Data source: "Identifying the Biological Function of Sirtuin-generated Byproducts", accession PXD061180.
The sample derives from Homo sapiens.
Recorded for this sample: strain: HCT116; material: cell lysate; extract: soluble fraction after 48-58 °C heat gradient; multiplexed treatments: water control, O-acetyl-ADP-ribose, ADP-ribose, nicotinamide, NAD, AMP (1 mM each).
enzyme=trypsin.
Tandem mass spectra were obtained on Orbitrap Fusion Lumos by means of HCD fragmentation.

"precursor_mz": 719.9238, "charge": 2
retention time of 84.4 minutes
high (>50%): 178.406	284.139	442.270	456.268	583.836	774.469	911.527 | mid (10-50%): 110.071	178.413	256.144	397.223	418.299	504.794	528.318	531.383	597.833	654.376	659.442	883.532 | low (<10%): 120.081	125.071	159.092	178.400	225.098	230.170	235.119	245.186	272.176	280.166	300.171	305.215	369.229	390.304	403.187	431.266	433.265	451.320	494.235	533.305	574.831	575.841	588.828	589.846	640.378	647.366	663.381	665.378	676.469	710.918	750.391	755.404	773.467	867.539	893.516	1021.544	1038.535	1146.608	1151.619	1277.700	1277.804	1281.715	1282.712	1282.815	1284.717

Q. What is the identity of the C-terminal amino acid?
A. Residue: leucine or isoleucine (L/I).

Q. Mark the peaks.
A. 110.071 = imm H, 159.092 = imm W, 235.119 = internal HP, 245.186 = y2, 256.144 = internal PW-CO, 272.176 = internal WL-CO, 284.139 = internal PW, 300.171 = internal WL, 305.215 = tag ion, 390.304 = a1, 397.223 = internal PWL, 418.299 = b1, 431.266 = y3, 456.268 = b5++, 494.235 = internal LQDH, 504.794 = b6++, 528.318 = y4, 531.383 = b2, 588.828 = b7-H2O++, 597.833 = b7++, 654.376 = b8++, 659.442 = b3, 665.378 = y5, 710.918 = precursor-H2O++, 774.469 = b4, 883.532 = a5, 893.516 = b5-H2O, 911.527 = b5, 1021.544 = y8

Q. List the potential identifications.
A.
1) [TMTpro]-LLQDHPWLL - 99%